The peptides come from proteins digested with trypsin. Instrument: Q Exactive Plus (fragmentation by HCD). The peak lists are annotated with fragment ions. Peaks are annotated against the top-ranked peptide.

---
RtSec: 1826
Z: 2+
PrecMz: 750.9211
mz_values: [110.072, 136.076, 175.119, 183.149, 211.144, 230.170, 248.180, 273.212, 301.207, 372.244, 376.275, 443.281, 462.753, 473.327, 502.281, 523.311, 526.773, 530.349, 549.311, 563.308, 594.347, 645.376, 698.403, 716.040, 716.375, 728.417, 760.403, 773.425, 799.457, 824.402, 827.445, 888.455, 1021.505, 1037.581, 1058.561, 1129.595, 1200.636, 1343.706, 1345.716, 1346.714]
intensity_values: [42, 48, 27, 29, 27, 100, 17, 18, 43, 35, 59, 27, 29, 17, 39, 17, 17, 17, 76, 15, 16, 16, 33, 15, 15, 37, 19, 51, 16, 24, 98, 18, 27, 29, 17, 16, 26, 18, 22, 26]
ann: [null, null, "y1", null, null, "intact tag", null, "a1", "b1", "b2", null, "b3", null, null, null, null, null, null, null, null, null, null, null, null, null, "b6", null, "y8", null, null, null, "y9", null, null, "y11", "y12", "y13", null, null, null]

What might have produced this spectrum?
1) [+229.1629]-AAAGIDSIAQAAGR, probability 99%

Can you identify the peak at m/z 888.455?
Assignment for m/z 888.455: y9, i.e. the last 9 residues (DSIAQAAGR), charge 1+.

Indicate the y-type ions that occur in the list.
y1, y8, y9, y11, y12 and y13.